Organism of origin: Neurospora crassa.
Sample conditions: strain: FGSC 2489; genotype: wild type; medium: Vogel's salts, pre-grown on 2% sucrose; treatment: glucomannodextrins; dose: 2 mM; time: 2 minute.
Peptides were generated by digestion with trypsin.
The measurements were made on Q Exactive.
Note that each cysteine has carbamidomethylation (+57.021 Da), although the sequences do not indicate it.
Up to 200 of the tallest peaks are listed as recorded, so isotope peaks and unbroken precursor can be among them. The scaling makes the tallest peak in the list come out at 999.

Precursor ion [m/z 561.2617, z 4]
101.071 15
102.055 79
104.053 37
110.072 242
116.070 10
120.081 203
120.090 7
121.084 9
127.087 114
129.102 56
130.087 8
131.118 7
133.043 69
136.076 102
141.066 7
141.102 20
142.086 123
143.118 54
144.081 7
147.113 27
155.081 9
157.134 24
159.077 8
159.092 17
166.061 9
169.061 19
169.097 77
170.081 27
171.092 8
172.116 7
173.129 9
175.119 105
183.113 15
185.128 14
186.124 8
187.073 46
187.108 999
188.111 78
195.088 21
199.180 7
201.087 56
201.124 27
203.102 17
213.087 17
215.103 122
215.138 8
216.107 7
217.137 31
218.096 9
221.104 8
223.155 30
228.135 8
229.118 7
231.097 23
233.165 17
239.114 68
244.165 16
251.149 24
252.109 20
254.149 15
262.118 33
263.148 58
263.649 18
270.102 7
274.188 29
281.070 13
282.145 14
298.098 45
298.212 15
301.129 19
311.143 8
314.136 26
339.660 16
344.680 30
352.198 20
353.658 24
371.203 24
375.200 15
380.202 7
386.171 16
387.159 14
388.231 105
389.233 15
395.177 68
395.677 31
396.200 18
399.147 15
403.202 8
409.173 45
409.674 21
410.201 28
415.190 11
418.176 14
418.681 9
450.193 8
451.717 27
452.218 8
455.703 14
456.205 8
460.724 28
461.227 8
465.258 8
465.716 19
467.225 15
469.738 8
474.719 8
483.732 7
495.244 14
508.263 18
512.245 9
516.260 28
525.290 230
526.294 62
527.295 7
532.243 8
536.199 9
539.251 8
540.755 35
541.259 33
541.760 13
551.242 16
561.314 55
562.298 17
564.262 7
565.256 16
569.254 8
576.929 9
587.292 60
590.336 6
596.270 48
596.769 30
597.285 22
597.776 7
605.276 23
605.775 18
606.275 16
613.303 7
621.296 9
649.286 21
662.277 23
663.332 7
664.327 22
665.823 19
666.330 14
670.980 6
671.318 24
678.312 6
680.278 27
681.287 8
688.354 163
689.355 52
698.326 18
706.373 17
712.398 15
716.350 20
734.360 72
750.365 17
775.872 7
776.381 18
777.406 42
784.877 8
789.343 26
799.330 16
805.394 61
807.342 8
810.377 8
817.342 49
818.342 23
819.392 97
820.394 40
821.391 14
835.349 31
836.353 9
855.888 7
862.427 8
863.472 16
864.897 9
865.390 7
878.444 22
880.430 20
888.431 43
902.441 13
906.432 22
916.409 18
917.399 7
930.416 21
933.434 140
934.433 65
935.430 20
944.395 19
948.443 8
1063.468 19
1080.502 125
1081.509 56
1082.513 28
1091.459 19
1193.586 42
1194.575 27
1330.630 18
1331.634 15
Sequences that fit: {"DVEGLCHTHLFNMYHNVR": "almost certain, 99%"}
Modified residues: only the fixed ones; Explained intensity: 60%; Cleavages seen: 14 of 17; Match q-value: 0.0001; Species: Neurospora crassa; Neutral mass: 2241.018 Da
Ions assigned:
ion	m/z
immonium E	102.055
immonium M	104.053
immonium H	110.072
immonium F	120.081
immonium F 13C	121.084
immonium C(cam)	133.043
immonium Y	136.076
int EG-CO	159.077
int EG-H2O	169.061
y1	175.119
int EG	187.073
a2	187.108
a2 13C	188.111
int VE-CO	201.124
b2	215.103
b2 13C	216.107
int HT-H2O	221.104
int HL-CO	223.155
int VE	229.118
int HT	239.114
int HL	251.149
int HN	252.109
int FN	262.118
y4++	263.148
y4++ 13C	263.649
int CH-CO	270.102
y2	274.188
int CH	298.098
int YH	301.129
y5++	344.680
int THL	352.198
y3-NH3	371.203
int LFN	375.200
y3	388.231
y3 13C	389.233
int CHT	399.147
y6++	410.201
y7++	467.225
y4-NH3	508.263
y4	525.290
y4 13C	526.294
y4 13C2	527.295
y8-NH3++	532.243
int CHTH	536.199
y8++	540.755
y8++ 13C	541.259
y8++ 13C2	541.760
y13+++	576.929
y10++	665.823
y10++ 13C	666.330
y5	688.354
y5 13C	689.355
y11++	716.350
y12-H2O++	775.872
y12++	784.877
y6	819.392
y6 13C	820.394
y6 13C2	821.391
y13-H2O++	855.888
y13++	864.897
y7-NH3	916.409
y7	933.434
y7 13C	934.433
y7 13C2	935.430
y8-NH3	1063.468
y8	1080.502
y8 13C	1081.509
y8 13C2	1082.513
y9	1193.586